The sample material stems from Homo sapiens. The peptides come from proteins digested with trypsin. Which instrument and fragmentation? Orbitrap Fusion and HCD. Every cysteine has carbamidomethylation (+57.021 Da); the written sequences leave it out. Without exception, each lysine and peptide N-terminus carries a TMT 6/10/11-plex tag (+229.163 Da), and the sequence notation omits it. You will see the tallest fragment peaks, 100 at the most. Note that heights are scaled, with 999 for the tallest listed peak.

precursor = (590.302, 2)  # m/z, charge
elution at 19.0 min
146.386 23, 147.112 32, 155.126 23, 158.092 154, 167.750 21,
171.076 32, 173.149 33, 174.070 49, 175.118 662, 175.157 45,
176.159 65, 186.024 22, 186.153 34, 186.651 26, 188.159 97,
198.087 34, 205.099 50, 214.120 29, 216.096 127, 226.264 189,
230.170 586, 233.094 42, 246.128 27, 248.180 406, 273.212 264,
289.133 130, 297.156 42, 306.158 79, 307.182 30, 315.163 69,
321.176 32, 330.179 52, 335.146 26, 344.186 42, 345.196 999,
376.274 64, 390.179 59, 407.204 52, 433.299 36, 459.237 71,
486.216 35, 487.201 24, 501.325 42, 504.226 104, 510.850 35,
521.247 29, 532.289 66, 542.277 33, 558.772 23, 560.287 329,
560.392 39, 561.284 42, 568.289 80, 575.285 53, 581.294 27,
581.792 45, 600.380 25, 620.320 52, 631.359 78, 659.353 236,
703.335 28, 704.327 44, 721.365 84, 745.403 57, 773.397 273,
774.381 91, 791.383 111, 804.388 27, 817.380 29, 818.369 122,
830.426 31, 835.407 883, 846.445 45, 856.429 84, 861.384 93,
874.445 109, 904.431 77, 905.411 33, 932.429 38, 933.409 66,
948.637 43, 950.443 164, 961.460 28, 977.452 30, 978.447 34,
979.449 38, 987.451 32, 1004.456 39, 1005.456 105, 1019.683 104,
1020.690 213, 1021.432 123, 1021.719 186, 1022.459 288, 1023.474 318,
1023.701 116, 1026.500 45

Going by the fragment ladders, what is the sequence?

From precursor m/z 590.302 and charge 2+, the neutral mass comes to 1178.589 Da.

y ladder as read from the C-terminus, with water plus a proton (19.018) as the base:
y1 175.118: +156.100 = R
y2 306.158: +131.040 = M
y3 407.204: +101.046 = T
y4 521.247: +114.043 = N
y5 620.320: +99.073 = V
y6 721.365: +101.045 = T
y7 835.407: +114.042 = N
Final y -> MH+: 344.19 = a mass that would fit D, after taking off the terminal +229.16

With a proton (1.007) as the starting point, the b ladder from the N-terminus reads:
b1 345.196: +344.189 = a mass that would fit D, after taking off the terminal +229.16
b2 459.237: +114.041 = N
b3 560.287: +101.050 = T
b4 659.353: +99.066 = V
b5 773.397: +114.044 = N
b6 874.445: +101.048 = T
Remaining mass between the last b ion and MH+ - H2O: 287.14 = a gap that fits M + R, or T + W (order open)

These steps get as far as <344.189>NTVNTMR, leaving the gaps open.

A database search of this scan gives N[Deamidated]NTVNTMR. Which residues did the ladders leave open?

344.189 Da is [TMT6plex]-N[Deamidated], whose residues add up to 344.190.
Calculated mass 1178.592 Da; observed 1178.589 Da.

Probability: 0.99
Assigned peaks:
345.196,b1+
835.407,y7+
175.118,y1+
230.170,whole tag
560.287,b3+
773.397,b5+
659.353,b4+
158.092,y1-NH3+
289.133,y2-NH3+
216.096,int. NT
874.445,b6+
504.226,y4-NH3+
721.365,y6+
856.429,b6-H2O+
306.158,y2+
631.359,a4+
459.237,b2+
315.163,int. NTV
532.289,a3+
390.179,y3-NH3+
745.403,a5+
620.320,y5+
407.204,y3+
205.099,int. TM-CO
846.445,a6+
581.792,precursor-NH3++
233.094,int. TM
297.156,int. NTV-H2O
198.087,int. NT-H2O
542.277,b3-H2O+
214.120,int. VN
521.247,y4+
581.294,precursor-H2O++